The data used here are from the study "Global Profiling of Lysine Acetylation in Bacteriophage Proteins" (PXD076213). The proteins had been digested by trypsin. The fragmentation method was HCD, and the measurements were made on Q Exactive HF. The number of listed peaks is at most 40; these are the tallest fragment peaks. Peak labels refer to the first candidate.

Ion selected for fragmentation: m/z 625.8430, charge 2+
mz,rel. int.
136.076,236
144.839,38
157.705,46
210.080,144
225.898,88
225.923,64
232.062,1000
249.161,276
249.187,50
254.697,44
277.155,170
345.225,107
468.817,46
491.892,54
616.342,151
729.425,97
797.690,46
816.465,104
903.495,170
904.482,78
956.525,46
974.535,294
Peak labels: 345.23 -> y3; 616.34 -> y6; 729.43 -> y7; 816.47 -> y8; 903.50 -> y9; 974.54 -> y10; 277.16 -> b2; 956.53 -> y10-18; 249.16 -> a2; 136.08 -> immonium Y
Hits:
* YLASSLGVDGIR	99%
Mods: none
Monoisotopic mass: 1249.6667 Da
Mass error: +3.8 ppm
Order taken from the database: Y1-L2, G7-D9, G10-R12